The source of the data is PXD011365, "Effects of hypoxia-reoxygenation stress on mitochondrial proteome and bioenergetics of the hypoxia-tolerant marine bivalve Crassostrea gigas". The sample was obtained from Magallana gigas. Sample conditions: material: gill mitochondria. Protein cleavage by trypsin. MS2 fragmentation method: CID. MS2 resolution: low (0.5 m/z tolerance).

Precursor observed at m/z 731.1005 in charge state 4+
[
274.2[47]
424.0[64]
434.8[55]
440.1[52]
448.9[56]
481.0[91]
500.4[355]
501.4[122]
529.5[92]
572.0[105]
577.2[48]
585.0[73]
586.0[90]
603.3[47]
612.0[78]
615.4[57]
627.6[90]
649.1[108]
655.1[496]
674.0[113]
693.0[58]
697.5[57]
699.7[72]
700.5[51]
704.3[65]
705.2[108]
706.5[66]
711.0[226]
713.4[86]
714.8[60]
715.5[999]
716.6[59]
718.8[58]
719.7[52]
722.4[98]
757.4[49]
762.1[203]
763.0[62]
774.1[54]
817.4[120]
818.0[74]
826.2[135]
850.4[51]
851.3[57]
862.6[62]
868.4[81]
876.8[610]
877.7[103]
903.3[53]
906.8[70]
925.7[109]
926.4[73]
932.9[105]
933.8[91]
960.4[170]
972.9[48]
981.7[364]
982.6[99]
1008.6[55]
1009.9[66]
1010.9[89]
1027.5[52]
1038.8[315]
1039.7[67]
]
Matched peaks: b(9)++ 481.0, b(10)++ 529.5, b(5)+ 603.3, b(12)-H2O++ 627.6, y(16)+++ 655.1, y(17)+++ 674.0, y(11)++ 705.2, b(14)++ 757.4, y(12)++ 762.1, y(13)++ 826.2, b(15)++ 850.4, y(14)++ 876.8, b(8)+ 903.3, y(15)++ 932.9, b(9)+ 960.4, y(16)++ 981.7, y(17)++ 1009.9, y(18)++ 1038.8
Best hit: M[+15.9949]GNM[+15.9949]HGWGGPITQNWIDDQLILQHK, 98%
Modifications: oxidation on M1 and oxidation on M4
Monoisotopic mass: 2920.3749 Da
Mass error: -0.7 ppm
Intensity explained: 40%
Backbone bonds with an ion: 10 of 24
Order not shown by the fragments: M1-H5, G6-W7, I16-K25